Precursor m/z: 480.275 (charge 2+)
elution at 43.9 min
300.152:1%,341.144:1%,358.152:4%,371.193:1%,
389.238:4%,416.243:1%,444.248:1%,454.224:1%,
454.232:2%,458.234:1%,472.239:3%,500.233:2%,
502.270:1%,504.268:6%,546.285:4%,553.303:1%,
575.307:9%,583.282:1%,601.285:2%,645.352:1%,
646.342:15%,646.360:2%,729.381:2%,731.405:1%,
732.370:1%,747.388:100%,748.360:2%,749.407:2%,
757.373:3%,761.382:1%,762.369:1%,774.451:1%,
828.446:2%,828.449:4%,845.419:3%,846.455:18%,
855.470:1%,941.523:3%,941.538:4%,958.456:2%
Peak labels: y3 +LEK 389.238; y4 +D 504.268; y5 +A 575.307; y6 +A 646.342; y7 +T 747.388; y8 +V 846.455; y7-H2O 729.381; y8-H2O 828.446; b6-H2O 553.303; int. AADL 371.193
Ranked matches:
- IVTAADLEK 99%
Theoretical neutral mass: 958.5335 Da | Share of listed intensity explained: 73% | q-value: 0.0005 | Order taken from the database: L7-K9

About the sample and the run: The enzyme used for digestion was trypsin. Note that the instrument was timsTOF HT.